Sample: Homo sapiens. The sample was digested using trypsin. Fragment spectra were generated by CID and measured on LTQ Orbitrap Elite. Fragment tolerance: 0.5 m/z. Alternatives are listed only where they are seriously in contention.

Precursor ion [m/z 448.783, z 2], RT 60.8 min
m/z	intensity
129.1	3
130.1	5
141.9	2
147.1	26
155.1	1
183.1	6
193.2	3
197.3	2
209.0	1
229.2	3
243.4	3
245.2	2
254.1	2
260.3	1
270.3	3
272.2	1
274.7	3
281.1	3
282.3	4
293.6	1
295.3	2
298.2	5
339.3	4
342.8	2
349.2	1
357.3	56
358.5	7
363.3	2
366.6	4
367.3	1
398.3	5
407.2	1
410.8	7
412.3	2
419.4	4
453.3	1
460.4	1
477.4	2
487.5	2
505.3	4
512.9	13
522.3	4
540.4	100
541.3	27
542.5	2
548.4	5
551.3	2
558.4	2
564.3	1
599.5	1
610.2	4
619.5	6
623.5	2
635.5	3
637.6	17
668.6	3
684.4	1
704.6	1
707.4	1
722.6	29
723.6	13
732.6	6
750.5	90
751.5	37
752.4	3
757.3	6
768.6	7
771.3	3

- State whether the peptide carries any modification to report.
  Yes. Present: formylation on the N-terminus.

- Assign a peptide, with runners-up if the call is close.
  [Formyl]-LRLEPLK, probability 85%

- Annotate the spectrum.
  {"y1-H2O": 129.1, "y1-NH3": 130.1, "y1": 147.1, "b2-NH3": 281.1, "b2": 298.2, "y3-H2O": 339.3, "y3": 357.3, "y3 13C": 358.5, "b4-H2O": 522.3, "b4": 540.4, "b4 13C": 541.3, "b5": 637.6, "b6-H2O": 732.6, "b6": 750.5, "b6 13C": 751.5}

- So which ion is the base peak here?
  What appears at m/z 540.4 is b4, namely the first 4 residues (LRLE), charge 1+.

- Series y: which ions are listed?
  y1 and y3.